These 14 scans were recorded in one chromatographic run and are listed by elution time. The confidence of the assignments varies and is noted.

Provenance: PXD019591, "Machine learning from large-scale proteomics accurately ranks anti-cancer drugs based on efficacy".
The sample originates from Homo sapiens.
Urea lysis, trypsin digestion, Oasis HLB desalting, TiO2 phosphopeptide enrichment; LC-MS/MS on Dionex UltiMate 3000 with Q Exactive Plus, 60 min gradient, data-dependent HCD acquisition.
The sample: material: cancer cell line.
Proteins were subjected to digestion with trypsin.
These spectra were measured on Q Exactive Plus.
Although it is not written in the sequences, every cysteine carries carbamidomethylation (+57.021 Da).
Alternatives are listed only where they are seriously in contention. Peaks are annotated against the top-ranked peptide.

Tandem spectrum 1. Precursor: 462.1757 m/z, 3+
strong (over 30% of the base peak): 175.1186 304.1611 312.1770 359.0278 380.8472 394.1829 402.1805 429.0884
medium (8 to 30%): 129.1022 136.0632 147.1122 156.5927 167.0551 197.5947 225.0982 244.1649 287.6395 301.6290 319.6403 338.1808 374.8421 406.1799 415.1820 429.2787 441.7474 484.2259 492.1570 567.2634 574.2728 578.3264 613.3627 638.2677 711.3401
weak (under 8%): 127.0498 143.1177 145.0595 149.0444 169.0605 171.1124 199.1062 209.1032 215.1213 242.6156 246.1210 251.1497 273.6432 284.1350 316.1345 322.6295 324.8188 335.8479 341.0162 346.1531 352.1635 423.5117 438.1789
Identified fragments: {"y2(2+)": 156.59, "b2-H2O": 169.06, "y1": 175.12, "y4(2+)": 242.62, "y5-CH4SO(2+)": 284.14, "y2": 312.18, "y5(2+)": 316.13, "y7-CH4SO(2+)": 406.18, "y7(2+)": 438.18, "y4": 484.23, "b4-H2O": 492.16, "y5-CH4SO": 567.26}
Best match: EGS[Phospho]RPM[Oxidation]M[Oxidation]GDHR (confidence 99%)
Mods: phosphorylation on S3, oxidation on M6 and oxidation on M7 | Chemical formula: C49H82N19O22PS2 | Cleavages seen: 5 of 10 | Protein: Scaffold attachment factor B2 (SAFB2, Q14151) | Neutral mass: 1383.505 Da

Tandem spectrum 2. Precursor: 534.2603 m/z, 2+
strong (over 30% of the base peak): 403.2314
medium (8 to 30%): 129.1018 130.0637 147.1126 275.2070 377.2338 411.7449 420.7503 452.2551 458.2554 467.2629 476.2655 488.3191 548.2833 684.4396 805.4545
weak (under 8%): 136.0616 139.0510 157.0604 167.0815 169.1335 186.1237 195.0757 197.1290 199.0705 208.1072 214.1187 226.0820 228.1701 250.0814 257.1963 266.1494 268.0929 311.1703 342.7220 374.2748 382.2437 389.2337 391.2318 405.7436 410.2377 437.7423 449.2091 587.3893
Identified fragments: {"y1-H2O": 129.10, "y1": 147.11, "b2-H2O": 199.07, "y2-H2O": 257.20, "y2": 275.21, "internal PVN": 311.17, "y6(2+)": 342.72, "y3": 374.27, "y7-H3PO4(2+)": 377.23, "internal PVNV": 410.24, "y8-H3PO4(2+)": 420.75, "y4": 488.32, "y5": 587.39, "y6": 684.44}
Best match: [Acetyl]-SSS[Phospho]PVNVKK (confidence 95%)
Mods: acetylation on the N-terminus and phosphorylation on S3 | Chemical formula: C42H75N12O18P | Cleavages seen: 6 of 8 | Protein: Heterogeneous nuclear ribonucleoprotein U (HNRNPU, Q00839) | Neutral mass: 1066.506 Da

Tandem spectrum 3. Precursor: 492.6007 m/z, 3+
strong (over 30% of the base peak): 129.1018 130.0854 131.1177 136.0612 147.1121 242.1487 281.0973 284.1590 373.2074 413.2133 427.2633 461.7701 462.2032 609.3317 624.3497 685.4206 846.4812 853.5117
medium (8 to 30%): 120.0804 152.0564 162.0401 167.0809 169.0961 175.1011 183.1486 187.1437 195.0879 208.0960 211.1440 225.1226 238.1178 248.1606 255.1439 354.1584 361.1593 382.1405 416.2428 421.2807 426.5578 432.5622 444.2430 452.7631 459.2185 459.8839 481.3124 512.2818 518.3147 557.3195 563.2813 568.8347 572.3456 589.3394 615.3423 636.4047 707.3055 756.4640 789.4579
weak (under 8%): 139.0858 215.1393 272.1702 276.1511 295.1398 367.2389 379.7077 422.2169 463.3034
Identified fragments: {"y1-H2O": 129.10, "y1-NH3": 130.09, "y1": 147.11, "b2-NH3": 225.12, "b2": 242.15, "y2": 276.15, "y3": 373.21, "y8(2+)": 427.26, "y4": 444.24, "y9-H3PO4(2+)": 461.77, "internal PALKA": 481.31, "y10-H3PO4(2+)": 518.31, "y11-H3PO4(2+)": 568.83, "y6": 685.42, "y7": 756.46, "y8": 853.51}
Best match: LQTLS[Phospho]PALKAPEK (confidence 99%)
Mods: phosphorylation on S5 | Chemical formula: C63H111N16O22P | Cleavages seen: 8 of 12 | Protein: Origin recognition complex subunit 1 (ORC1, Q13415) | Neutral mass: 1474.780 Da

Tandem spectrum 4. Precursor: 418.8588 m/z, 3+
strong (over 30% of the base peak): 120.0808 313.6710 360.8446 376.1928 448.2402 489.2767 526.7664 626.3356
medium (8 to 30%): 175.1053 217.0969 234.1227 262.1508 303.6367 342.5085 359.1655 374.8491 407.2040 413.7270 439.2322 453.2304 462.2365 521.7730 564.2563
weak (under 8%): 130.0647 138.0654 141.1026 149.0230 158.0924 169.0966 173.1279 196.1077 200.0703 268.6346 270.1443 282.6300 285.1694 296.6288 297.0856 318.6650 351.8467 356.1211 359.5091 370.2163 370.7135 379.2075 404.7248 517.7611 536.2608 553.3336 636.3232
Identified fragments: {"imm F": 120.08, "y1-NH3": 158.09, "a2": 234.12, "y2": 262.15, "y5(2+)": 313.67, "y3-NH3": 359.17, "y6(2+)": 370.22, "y3": 376.19, "y7-H2O(2+)": 404.72, "y7(2+)": 413.73, "y8-H3PO4(2+)": 448.24, "y4": 489.28, "y9-H3PO4(2+)": 521.77, "y5": 626.34}
Best match: NFS[Phospho]SLHLNSR (confidence 75%); or NFSS[Phospho]LHLNSR (confidence 25%)
Protein: Mitogen-activated protein kinase kinase kinase 20 (MAP3K20, Q9NYL2) | Neutral mass: 1253.555 Da

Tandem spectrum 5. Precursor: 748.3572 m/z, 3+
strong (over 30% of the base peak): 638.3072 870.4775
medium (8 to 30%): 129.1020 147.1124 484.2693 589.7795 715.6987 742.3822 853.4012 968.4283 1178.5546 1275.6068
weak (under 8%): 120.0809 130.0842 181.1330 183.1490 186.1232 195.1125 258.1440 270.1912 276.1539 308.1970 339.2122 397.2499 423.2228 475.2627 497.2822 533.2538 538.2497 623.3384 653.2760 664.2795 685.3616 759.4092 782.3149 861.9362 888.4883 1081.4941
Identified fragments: {"imm F": 120.08, "y1-H2O": 129.10, "y1-NH3": 130.08, "y1": 147.11, "internal GK": 186.12, "internal PP": 195.11, "y2-H2O": 258.14, "b2": 270.19, "y2": 276.15, "internal PPL": 308.20, "b3-H3PO4": 339.21, "y3": 423.22, "b10-H3PO4(2+)": 484.27, "b5-H3PO4": 497.28, "b10(2+)": 533.25, "y4": 538.25, "y10(2+)": 589.78, "internal PPLSVE": 623.34, "y11(2+)": 638.31, "y5": 653.28, "b6-H2O": 664.28, "b7-H3PO4": 685.36, "p-H3PO4(3+)": 715.70, "b8-H3PO4": 742.38, "y6": 782.31, "b16(2+)": 853.40, "b17-H3PO4(2+)": 861.94, "b9-H3PO4": 870.48, "y8": 968.43, "y9": 1081.49, "y10": 1178.55, "y11": 1275.61}
Best match: RLS[Phospho]SASTGKPPLSVEDDFEK (confidence 75%); or RLSS[Phospho]ASTGKPPLSVEDDFEK (confidence 25%)
Neutral mass: 2242.050 Da

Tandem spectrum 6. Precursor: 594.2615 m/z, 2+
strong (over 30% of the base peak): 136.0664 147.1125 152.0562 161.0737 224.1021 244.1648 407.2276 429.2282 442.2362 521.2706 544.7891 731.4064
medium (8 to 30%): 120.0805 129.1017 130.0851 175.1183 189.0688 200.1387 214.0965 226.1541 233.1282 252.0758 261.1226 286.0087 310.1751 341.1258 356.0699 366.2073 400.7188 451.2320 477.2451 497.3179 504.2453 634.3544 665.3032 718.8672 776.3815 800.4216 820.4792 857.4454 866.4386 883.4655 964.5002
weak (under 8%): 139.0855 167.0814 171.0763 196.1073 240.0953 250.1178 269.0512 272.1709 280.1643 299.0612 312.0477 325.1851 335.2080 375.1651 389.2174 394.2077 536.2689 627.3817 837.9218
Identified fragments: {"y1-H2O": 129.10, "y1-NH3": 130.09, "y1": 147.11, "a2": 161.07, "b2": 189.07, "y2": 310.18, "internal PIN": 325.19, "y6(2+)": 366.21, "internal NPY": 375.17, "y3-H2O": 389.22, "y7-H3PO4(2+)": 400.72, "y3": 407.23, "y4-NH3": 504.25, "y4": 521.27, "y5": 634.35, "y6": 731.41, "y7-H3PO4": 800.42}
Best match: GMTS[Phospho]PINPYK (confidence 99%)
Mods: phosphorylation on S4 | Chemical formula: C49H79N12O18PS | Cleavages seen: 7 of 9 | Protein: Zinc finger E-box-binding homeobox 2 (ZEB2, O60315) | Neutral mass: 1186.508 Da

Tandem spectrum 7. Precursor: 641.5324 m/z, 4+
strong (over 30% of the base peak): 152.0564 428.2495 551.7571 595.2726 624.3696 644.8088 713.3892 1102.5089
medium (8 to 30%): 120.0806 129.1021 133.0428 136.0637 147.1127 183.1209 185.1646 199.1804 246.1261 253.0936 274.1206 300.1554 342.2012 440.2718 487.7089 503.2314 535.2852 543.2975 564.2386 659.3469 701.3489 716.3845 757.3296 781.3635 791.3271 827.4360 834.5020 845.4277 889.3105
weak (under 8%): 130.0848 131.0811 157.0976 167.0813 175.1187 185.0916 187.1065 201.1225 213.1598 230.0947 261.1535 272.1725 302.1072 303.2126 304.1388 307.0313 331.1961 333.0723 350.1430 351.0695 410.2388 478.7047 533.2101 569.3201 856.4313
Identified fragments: {"imm F": 120.08, "y1-H2O": 129.10, "y1-NH3": 130.08, "a2": 131.08, "imm C(cam)": 133.04, "y1": 147.11, "internal SP-CO": 157.10, "internal SP-H2O": 167.08, "internal SP": 185.09, "internal LV-CO": 185.16, "internal VS": 187.11, "internal LV": 213.16, "internal LC-CO": 246.13, "internal HD": 253.09, "internal LC": 274.12, "y2": 303.21, "internal PHD": 350.14, "y3": 440.27, "y7(2+)": 503.23, "y8(2+)": 551.76, "internal PHDVD": 564.24, "y4": 569.32, "y9(2+)": 595.27, "y10(2+)": 644.81, "y11(2+)": 701.35, "y5": 716.38, "y12(2+)": 781.36, "b8-H3PO4": 791.33, "y6": 845.43, "b8": 889.31, "y8": 1102.51}
Best match: SAS[Phospho]PHDVDLCLVSPCEFEHRK (confidence 70%); or S[Phospho]ASPHDVDLCLVSPCEFEHRK (confidence 30%)
Protein: Microtubule-associated protein 1S (MAP1S, Q66K74) | Neutral mass: 2562.100 Da

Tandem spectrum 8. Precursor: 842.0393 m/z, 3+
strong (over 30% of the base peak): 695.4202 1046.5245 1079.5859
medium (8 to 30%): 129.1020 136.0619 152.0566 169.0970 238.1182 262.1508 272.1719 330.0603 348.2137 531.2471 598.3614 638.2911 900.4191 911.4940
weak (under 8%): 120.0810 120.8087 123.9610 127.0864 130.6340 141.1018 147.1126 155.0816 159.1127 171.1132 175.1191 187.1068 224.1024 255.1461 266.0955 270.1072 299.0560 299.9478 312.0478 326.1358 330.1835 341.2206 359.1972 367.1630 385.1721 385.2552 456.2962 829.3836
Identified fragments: {"internal PA-CO": 141.10, "internal PA": 169.10, "y1": 175.12, "y2-NH3": 255.15, "b3-H2O": 270.11, "y2": 272.17, "y7(2+)": 348.21, "internal PASE": 385.17, "y3": 385.26, "y4": 456.30, "y6": 598.36, "y7": 695.42, "y9": 911.49, "y11": 1079.59}
Best match: ASETLSGTGSEEDT[Phospho]PASEPAAALPR (confidence 35%); or ASETLS[Phospho]GTGSEEDTPASEPAAALPR (confidence 15%); or AS[Phospho]ETLSGTGSEEDTPASEPAAALPR (confidence 10%); or ASETLSGTGS[Phospho]EEDTPASEPAAALPR (confidence 10%); or something unlisted (confidence 30%)
Neutral mass: 2523.096 Da

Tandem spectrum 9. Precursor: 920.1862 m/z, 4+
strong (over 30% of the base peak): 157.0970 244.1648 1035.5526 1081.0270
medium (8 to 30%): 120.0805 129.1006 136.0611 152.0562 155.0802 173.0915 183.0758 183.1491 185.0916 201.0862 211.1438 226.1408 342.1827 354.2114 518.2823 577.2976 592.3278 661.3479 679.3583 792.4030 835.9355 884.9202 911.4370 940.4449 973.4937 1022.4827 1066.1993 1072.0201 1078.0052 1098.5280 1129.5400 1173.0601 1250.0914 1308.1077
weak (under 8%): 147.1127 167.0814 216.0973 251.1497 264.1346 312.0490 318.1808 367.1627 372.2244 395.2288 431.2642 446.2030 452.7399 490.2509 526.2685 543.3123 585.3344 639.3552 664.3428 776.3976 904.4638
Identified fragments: {"imm F": 120.08, "y1-H2O": 129.10, "y1": 147.11, "internal PS-CO": 157.10, "internal PS-H2O": 167.08, "a2": 173.09, "b2-H2O": 183.08, "internal PL-CO": 183.15, "internal PS": 185.09, "b2": 201.09, "internal PL": 211.14, "internal SQ": 216.10, "y2": 244.16, "internal IH": 251.15, "internal PLM": 342.18, "y3-H2O": 354.21, "b4-H2O": 367.16, "y3": 372.22, "internal PSPL": 395.23, "y9(2+)": 518.28, "internal PSPLM": 526.27, "b6-H2O": 577.30, "y5": 585.33, "internal PLMIH": 592.33, "internal PSPLMI": 639.36, "internal PPQQNV": 664.34, "internal PLMIHS": 679.36, "y15-H3PO4(2+)": 835.94, "y15(2+)": 884.92, "y16-NH3(2+)": 940.44, "y17-H3PO4(2+)": 973.49, "y17(2+)": 1022.48, "y9": 1035.55, "y18-NH3(2+)": 1078.01, "y28(3+)": 1098.53, "y22(2+)": 1308.11}
Best match: EAPSPLMIHSPQMSQFQSLTHQS[Phospho]PPQQNVQPK (confidence 55%); or EAPSPLMIHSPQMSQFQSLT[Phospho]HQSPPQQNVQPK (confidence 15%); or EAPSPLMIHSPQMSQFQS[Phospho]LTHQSPPQQNVQPK (confidence 15%)
Protein: Bromodomain-containing protein 4 (BRD4, O60885) | Neutral mass: 3676.716 Da

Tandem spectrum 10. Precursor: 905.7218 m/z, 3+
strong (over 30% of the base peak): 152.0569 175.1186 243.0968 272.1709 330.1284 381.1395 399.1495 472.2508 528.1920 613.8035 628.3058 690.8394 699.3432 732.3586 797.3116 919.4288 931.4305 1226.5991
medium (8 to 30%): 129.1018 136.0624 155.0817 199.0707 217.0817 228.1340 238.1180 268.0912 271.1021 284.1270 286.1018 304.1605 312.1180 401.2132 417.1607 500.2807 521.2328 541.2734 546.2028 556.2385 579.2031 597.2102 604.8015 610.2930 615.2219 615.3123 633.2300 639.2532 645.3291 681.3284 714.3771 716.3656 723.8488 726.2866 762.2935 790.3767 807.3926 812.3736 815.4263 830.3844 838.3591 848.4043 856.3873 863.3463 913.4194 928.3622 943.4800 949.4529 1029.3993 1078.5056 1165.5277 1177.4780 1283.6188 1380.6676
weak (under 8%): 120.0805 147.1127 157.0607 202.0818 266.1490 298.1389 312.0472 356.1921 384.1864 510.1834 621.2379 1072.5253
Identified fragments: {"y1": 175.12, "b2": 202.08, "b3-H3PO4": 271.10, "y2": 272.17, "b4-H3PO4": 384.19, "y3": 401.21, "y4": 500.28, "b6-H3PO4": 556.24, "y11-H2O(2+)": 604.80, "y11(2+)": 613.80, "y5": 615.31, "y13(2+)": 690.84, "y6": 714.38, "y14-H3PO4(2+)": 732.36, "y7": 815.43, "y8": 943.48, "y9": 1072.53, "y22-NH3(2+)": 1165.53, "y11": 1226.60, "y12": 1283.62, "y13": 1380.67}
Best match: SNS[Phospho]IDGSNVTVT[Phospho]PGPGEQTVDVEPR (confidence 45%); or SNSIDGS[Phospho]NVTVT[Phospho]PGPGEQTVDVEPR (confidence 30%); or S[Phospho]NSIDGSNVTVT[Phospho]PGPGEQTVDVEPR (confidence 10%); or SNSIDGSNVT[Phospho]VT[Phospho]PGPGEQTVDVEPR (confidence 5%)
Protein: Transcriptional-regulating factor 1 (TRERF1, Q96PN7) | Neutral mass: 2714.144 Da

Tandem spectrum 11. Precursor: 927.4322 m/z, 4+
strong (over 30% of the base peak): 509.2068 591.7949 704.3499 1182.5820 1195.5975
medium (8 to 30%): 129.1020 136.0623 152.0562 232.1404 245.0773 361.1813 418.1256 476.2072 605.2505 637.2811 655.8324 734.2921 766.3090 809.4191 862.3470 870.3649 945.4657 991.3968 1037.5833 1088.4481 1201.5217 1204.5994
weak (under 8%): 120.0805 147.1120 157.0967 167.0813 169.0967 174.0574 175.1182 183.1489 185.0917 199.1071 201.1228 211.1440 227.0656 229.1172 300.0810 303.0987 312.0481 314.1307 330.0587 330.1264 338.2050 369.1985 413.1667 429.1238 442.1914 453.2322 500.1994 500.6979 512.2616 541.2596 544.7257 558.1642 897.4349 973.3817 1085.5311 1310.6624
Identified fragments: {"imm F": 120.08, "y1": 175.12, "internal PSE": 314.13, "b8-H2O(2+)": 500.20, "b8-NH3(2+)": 500.70, "b8(2+)": 509.21, "b4": 512.26, "b9(2+)": 544.73, "y12(2+)": 591.79, "b7": 870.36, "y26(3+)": 897.43, "y11": 1085.53, "b9": 1088.45, "y12": 1182.58, "b10": 1201.52, "y24-H3PO4(2+)": 1204.60}
Best match: HNLFEDNM[Oxidation]ALPSES[Phospho]VSSLTDLKPPTGSNQASPAR (confidence 25%); or HNLFEDNM[Oxidation]ALPS[Phospho]ESVSSLTDLKPPTGSNQASPAR (confidence 20%); or HNLFEDNM[Oxidation]ALPSESVS[Phospho]SLTDLKPPTGSNQASPAR (confidence 20%); or HNLFEDNM[Oxidation]ALPSESVSS[Phospho]LTDLKPPTGSNQASPAR (confidence 15%); or something unlisted (confidence 20%)
Neutral mass: 3705.700 Da

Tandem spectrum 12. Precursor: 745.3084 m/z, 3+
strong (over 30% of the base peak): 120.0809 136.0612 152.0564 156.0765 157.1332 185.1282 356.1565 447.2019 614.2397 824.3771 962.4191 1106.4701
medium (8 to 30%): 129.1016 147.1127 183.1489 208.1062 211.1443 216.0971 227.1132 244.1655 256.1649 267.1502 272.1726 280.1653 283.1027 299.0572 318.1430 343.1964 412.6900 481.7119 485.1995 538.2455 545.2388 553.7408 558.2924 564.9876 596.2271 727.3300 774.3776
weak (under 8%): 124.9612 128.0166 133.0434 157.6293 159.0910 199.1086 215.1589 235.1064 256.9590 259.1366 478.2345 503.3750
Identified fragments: {"imm F": 120.08, "imm C(cam)": 133.04, "y1": 156.08, "a2": 157.13, "internal PI-CO": 183.15, "b2": 185.13, "internal PI": 211.14, "internal NT": 216.10, "y2": 227.11, "internal SF": 235.11, "b3": 256.16, "b4": 343.20, "y3": 356.16, "y7(2+)": 412.69, "y8-H3PO4(2+)": 447.20, "y4": 485.20, "b6": 558.29, "y5-H2O": 596.23, "y5": 614.24, "y6": 727.33, "b8-H2O": 774.38, "y7": 824.38}
Best match: ALASNTSFFSGCS[Phospho]PIEEEAH (confidence 90%)
Mods: phosphorylation on S13 | Chemical formula: C92H137N24O37PS | Cleavages seen: 11 of 19 | Neutral mass: 2232.903 Da

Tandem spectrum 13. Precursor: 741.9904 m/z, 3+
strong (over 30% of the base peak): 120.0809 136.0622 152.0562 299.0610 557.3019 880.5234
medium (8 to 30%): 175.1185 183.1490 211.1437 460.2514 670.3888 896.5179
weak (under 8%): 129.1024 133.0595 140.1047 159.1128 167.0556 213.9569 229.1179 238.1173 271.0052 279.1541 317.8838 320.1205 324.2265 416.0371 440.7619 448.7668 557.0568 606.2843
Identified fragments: {"imm F": 120.08, "y1": 175.12, "internal LP-CO": 183.15, "internal LP": 211.14, "internal DL": 229.12, "y5(2+)": 279.15, "internal DFG": 320.12, "internal LPL": 324.23, "y8(2+)": 440.76, "y4": 460.25, "y5": 557.30, "y6": 670.39, "y8": 880.52}
Best match: HCCS[Phospho]TADFGDLPLLPPTSR (confidence 60%); or HCCST[Phospho]ADFGDLPLLPPTSR (confidence 30%)
Protein: Retinoic acid-induced protein 1 (RAI1, Q7Z5J4) | Neutral mass: 2222.949 Da

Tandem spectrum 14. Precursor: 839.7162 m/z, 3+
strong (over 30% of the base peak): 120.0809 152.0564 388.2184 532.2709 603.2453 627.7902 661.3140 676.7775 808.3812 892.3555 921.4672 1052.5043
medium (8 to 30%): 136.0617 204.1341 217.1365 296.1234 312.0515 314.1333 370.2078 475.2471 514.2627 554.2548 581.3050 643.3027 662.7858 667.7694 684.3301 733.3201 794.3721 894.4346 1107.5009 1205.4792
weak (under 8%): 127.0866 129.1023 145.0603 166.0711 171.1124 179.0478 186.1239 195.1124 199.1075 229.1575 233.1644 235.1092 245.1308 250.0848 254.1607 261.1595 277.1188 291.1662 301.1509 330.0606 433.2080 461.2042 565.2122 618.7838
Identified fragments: {"imm F": 120.08, "y1-H2O": 129.10, "b2": 145.06, "internal PT-CO": 171.11, "y2-H2O": 186.12, "internal PT": 199.11, "y2": 204.13, "internal LM-CO": 217.14, "internal FL-CO": 233.16, "internal LM": 245.13, "internal PR": 254.16, "internal FL": 261.16, "internal FE": 277.12, "y3": 291.17, "internal PTD-H2O": 296.12, "internal PTD": 314.13, "y4-H2O": 370.21, "y4": 388.22, "internal PTDF": 461.20, "y5": 475.25, "y6-H2O": 514.26, "y6": 532.27, "b11-H3PO4(2+)": 554.25, "b5": 565.21, "internal PRPTE": 581.31, "b11(2+)": 603.25, "b12-H3PO4(2+)": 627.79, "y7-H2O": 643.30, "y7": 661.31, "b12-H2O(2+)": 667.77, "b12(2+)": 676.78, "b13-H3PO4(2+)": 684.33, "b13(2+)": 733.32, "b8-H3PO4": 794.37, "y8": 808.38, "b8": 892.36, "y9": 921.47, "y10": 1052.50, "b11-H3PO4": 1107.50, "b11": 1205.48}
Best match: SGS[Phospho]PRPTEPTDFLMLFEGSPSGK (confidence 95%)
Mods: phosphorylation on S3 | Chemical formula: C107H166N27O39PS | Cleavages seen: 14 of 22 | Protein: Centrosomal protein of 131 kDa (CEP131, Q9UPN4) | Neutral mass: 2516.127 Da